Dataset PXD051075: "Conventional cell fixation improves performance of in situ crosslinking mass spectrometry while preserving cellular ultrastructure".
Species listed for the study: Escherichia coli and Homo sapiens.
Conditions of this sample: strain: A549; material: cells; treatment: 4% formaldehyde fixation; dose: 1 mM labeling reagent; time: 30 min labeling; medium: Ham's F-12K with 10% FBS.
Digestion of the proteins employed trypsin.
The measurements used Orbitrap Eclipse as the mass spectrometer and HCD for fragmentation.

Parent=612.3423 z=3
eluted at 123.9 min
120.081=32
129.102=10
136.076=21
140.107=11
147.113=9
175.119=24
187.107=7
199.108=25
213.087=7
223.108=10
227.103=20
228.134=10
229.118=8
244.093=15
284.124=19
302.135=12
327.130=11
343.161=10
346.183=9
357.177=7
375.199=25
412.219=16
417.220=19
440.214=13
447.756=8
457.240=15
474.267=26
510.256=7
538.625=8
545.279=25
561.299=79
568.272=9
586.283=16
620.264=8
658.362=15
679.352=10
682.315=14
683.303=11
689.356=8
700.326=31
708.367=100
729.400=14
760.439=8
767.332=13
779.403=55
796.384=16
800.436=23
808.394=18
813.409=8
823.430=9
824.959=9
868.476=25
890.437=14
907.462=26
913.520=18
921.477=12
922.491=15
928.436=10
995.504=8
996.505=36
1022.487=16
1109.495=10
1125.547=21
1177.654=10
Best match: VSEK[+56.0262]VSHVLAALQAGNR
Conf.: 80%
Neutral mass: 1834.005 Da
Interpreted peaks: 175.119: y1+ | 187.107: b2+ | 346.183: y3+ | 412.219: b7++ | 417.220: y4+ | 545.279: y5+ | 658.362: y6+ | 729.400: y7+ | 760.439: y14++ | 800.436: y8+ | 823.430: b7+ | 824.959: y15++ | 868.476: y16++ | 913.520: y9+ | 922.491: b8+ | 1177.654: b11+